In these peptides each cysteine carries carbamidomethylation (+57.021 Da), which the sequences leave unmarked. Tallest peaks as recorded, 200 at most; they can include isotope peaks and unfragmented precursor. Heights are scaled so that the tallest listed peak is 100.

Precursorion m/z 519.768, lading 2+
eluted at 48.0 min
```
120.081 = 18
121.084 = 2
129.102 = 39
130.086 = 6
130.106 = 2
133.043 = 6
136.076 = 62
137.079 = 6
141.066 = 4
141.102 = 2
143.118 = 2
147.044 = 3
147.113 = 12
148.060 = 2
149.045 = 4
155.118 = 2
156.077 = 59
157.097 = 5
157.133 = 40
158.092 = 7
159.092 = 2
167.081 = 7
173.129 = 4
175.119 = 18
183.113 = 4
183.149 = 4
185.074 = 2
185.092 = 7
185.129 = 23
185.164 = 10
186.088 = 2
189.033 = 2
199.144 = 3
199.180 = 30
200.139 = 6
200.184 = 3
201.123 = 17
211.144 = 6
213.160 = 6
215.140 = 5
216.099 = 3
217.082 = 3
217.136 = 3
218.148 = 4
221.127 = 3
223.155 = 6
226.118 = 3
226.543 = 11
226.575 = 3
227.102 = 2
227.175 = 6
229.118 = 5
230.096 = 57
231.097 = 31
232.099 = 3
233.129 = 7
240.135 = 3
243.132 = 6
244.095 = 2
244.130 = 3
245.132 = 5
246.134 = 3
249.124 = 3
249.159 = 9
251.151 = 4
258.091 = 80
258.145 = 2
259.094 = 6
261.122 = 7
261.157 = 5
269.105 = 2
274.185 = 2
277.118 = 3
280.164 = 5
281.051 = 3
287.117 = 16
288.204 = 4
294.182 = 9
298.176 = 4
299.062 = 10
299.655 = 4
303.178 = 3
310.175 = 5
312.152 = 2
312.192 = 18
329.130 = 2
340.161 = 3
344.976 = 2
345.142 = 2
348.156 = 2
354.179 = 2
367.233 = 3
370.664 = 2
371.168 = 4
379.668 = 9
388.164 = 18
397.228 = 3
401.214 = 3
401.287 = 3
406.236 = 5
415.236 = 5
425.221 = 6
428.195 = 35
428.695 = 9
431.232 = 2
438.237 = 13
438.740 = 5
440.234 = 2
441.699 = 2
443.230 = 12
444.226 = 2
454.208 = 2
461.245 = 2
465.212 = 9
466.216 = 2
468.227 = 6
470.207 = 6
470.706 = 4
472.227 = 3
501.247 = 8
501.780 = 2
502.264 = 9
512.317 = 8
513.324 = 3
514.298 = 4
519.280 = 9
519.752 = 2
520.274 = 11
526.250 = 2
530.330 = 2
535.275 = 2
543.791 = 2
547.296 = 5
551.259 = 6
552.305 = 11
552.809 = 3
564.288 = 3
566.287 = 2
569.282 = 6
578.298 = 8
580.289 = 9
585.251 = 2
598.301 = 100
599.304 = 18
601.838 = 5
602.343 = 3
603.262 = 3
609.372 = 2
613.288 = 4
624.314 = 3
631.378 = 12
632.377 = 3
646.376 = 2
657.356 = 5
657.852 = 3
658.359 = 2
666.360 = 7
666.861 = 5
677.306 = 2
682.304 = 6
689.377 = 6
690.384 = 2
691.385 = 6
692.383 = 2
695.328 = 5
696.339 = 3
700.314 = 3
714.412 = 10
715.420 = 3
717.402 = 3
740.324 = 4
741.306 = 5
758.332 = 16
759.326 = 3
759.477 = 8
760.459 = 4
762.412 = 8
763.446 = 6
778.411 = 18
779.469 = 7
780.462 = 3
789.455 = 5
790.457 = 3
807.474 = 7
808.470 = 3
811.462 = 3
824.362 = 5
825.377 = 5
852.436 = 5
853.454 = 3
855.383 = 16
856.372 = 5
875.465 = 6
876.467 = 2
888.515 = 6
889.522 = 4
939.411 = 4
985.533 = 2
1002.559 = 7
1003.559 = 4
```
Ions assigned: 147.113 [y1]; 261.157 [y2]; 465.212 [y4]; 578.298 [y5]; 691.385 [y6]; 778.411 [y7]; 875.465 [y8]; 438.237 [y8²⁺]; 261.122 [b2]; 348.156 [b3]; 461.245 [b4]; 129.102 [y1-H2O]; 130.086 [y1-NH3]; 244.130 [y2-NH3]; 401.214 [y4-CH4SO]; 514.298 [y5-CH4SO]; 714.412 [y7-CH4SO]; 811.462 [y8-CH4SO]; 406.236 [y8-CH4SO²⁺]; 443.230 [b4-H2O]; 233.129 [a2]; 136.076 [imm(Y)]; 130.106 [y1-H2O M+1]; 137.079 [imm(Y) M+1]; 438.740 [y8²⁺ M+1]; 466.216 [y4 M+1]; 692.383 [y6 M+1]; 715.420 [y7-CH4SO M+1]; 876.467 [y8 M+1]
Top candidate: YPSLLGM(+15.99)NK - 0.90
Modified residues: oxidation on M7
Chemical formula: C46H75N11O14S
Intensity explained: 17%
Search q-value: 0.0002
From protein: ABC-type dipeptide transport system, periplasmic component (Ferpe_1462, H9UDD8)
Organism: Fervidobacterium pennivorans
Observed mass: 1037.521 Da
Probable second peptide in the scan: LIEVTNEKTEILR/3 at m/z 519.97, with 175.119 [y1]; 227.175 [b2]; 288.204 [y2]; 401.287 [y3]; 530.330 [y4]; 631.378 [y5]; 759.477 [y6]; 888.515 [y7]; 1002.559 [y8]

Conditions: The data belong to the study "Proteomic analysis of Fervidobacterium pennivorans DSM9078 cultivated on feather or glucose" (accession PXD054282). Material from Fervidobacterium pennivorans DSM 9078 was analysed. The sample: strain: DSM 9078; genome: CP003260. The digesting enzyme was trypsin. The instrument used was Orbitrap Exploris 480.